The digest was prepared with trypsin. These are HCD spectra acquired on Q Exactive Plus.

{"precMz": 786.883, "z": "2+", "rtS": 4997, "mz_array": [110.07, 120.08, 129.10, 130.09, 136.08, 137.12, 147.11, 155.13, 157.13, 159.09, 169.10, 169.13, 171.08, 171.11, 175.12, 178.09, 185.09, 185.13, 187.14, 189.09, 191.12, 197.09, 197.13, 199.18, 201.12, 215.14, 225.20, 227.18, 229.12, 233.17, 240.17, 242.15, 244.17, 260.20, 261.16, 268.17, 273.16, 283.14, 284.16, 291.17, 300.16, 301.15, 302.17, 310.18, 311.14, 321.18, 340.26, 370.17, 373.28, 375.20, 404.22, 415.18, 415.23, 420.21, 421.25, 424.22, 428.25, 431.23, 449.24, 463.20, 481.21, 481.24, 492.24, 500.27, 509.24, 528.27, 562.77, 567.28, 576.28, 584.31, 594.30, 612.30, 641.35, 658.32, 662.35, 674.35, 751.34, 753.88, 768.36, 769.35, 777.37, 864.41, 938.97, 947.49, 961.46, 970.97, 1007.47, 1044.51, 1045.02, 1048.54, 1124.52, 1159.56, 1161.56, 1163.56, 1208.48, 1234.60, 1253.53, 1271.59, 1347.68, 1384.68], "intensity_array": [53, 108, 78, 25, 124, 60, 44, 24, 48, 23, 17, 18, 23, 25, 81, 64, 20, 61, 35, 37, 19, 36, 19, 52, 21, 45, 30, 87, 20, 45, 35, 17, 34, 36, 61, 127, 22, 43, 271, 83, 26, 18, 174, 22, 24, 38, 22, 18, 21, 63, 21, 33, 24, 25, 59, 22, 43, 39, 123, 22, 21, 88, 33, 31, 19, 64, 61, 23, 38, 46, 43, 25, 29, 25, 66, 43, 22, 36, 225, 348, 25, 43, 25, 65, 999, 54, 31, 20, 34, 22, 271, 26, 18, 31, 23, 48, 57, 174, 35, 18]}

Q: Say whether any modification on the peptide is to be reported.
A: No.

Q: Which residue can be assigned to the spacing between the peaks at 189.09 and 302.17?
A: The spacing of 113.08 matches leucine or isoleucine (L/I), whose residue mass is 113.08.

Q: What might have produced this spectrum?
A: {"STIFYPSDAVSTER": "99%"}

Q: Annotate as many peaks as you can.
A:
| m/z | ion |
|---|---|
| 120.08 | immonium F |
| 136.08 | immonium Y |
| 171.08 | b2-H2O |
| 171.11 | int. AV |
| 175.12 | y1 |
| 185.09 | int. PS |
| 187.14 | int. TI-CO |
| 189.09 | b2 |
| 197.13 | int. TI-H2O |
| 215.14 | int. TI |
| 233.17 | int. IF-CO |
| 261.16 | int. IF |
| 283.14 | int. FY-CO |
| 284.16 | b3-H2O |
| 302.17 | b3 |
| 311.14 | int. FY |
| 421.25 | a4 |
| 424.22 | int. IFY |
| 431.23 | b4-H2O |
| 449.24 | b4 |
| 481.24 | y9(2+) |
| 492.24 | y4 |
| 562.77 | y10(2+) |
| 584.31 | a5 |
| 594.30 | b5-H2O |
| 612.30 | b5 |
| 662.35 | y6 |
| 777.37 | y7 |
| 864.41 | y8 |
| 961.46 | y9 |
| 1124.52 | y10 |
| 1271.59 | y11 |
| 1384.68 | y12 |